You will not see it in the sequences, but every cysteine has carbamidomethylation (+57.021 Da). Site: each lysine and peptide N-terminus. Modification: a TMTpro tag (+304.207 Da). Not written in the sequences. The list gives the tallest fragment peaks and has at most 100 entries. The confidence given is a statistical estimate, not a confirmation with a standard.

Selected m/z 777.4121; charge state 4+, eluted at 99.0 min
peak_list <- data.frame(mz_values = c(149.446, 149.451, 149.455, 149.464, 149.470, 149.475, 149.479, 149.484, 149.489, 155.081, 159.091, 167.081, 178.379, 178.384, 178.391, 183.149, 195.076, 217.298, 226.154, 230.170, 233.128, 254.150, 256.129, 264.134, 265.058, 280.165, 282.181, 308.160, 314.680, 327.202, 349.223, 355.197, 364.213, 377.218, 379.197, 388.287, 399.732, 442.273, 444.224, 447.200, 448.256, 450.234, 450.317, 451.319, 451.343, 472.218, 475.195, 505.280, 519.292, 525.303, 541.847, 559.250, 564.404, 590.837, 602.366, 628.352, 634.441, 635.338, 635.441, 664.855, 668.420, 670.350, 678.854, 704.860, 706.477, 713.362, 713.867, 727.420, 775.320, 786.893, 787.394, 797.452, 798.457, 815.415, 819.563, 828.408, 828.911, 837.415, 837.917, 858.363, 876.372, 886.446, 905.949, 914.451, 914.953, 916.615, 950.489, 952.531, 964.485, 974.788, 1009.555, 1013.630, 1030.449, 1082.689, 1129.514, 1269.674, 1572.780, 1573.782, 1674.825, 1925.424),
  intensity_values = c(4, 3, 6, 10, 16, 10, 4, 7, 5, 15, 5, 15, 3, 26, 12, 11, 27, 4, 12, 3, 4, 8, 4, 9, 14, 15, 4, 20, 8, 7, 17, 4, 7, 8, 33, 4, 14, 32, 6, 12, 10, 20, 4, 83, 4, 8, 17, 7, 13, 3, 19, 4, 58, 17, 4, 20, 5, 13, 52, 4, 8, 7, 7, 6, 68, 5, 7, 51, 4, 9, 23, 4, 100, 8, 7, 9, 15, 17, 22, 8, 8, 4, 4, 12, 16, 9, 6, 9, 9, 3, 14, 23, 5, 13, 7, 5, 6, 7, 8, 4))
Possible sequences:
  HWVAPGGPYSSETPGVPS(+79.97)PIAALK (99%)
Modifications: phosphorylation on S18 | Calculated mass: 3105.6186 Da | Precursor error: +0.2 ppm | Bond coverage: 19 of 23 | Organism: Mus musculus | Measured neutral mass: 3105.619 Da | Order taken from the database: P8-Y9, S11-E12, P14-G15, P17-S18
Fragment matches: {"internal PG": 155.08, "immonium W": 159.09, "internal PGV": 254.15, "internal TPG": 256.13, "internal PS(+79.97)": 265.06, "internal PIA": 282.18, "b2++": 314.68, "internal TPGV": 355.20, "b3++": 364.21, "b4++": 399.73, "b1": 442.27, "b5++": 448.26, "y1": 451.32, "internal PGGPY": 472.22, "internal PS(+79.97)PI": 475.20, "b7++": 505.28, "y8-H3PO4++": 541.85, "internal PGGPYS": 559.25, "y2": 564.40, "y8++": 590.84, "b2": 628.35, "b9++": 635.34, "y3": 635.44, "y11-H3PO4++": 668.42, "b10++": 678.85, "y4": 706.48, "b11-H2O++": 713.36, "b11-H2O++ isotope": 713.87, "b3": 727.42, "b12++": 786.89, "b4": 798.46, "y5": 819.56, "b13-H2O++": 828.41, "b13-H2O++ isotope": 828.91, "b13++": 837.42, "b13++ isotope": 837.92, "b15++": 914.45, "b15++ isotope": 914.95, "y6": 916.62, "b6": 952.53, "b7": 1009.56, "y8-H3PO4": 1082.69, "b9": 1269.67, "b12": 1572.78, "b12 isotope": 1573.78}

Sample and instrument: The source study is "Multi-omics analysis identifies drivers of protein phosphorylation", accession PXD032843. Origin (species): Mus musculus. Conditions of this sample: strain: Collaborative Cross strains (mixed in multiplex); material: kidney; treatment: fasted 6 hours; extract: Fe-NTA phosphopeptide enrichment; multiplexed samples: male and female mice of 58 Collaborative Cross strains plus pooled reference. Proteolysis: trypsin. Fragmentation method: HCD.